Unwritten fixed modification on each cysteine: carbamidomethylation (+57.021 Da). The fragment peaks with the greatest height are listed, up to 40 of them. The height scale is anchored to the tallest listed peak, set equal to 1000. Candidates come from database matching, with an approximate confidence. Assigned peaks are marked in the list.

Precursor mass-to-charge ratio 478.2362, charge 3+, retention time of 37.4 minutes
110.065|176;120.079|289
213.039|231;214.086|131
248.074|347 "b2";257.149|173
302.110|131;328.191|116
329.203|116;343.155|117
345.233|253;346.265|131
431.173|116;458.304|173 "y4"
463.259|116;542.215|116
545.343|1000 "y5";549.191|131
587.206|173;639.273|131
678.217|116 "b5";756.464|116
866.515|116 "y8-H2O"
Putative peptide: SCWDEPLSIAVR
Probability correct: 0.90
PTMs: only the fixed ones; Residues whose order the peaks leave open: S1-C2, W3-E5, P6-L7, I9-R12

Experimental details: Taxonomy: Mus musculus. Conditions of this sample: run type: fraction series; material: cardiac mitochondria; extract: SDS-PAGE in-gel tryptic digest. Protein cleavage by trypsin. The mass spectrometer used for acquisition was TripleTOF 5600.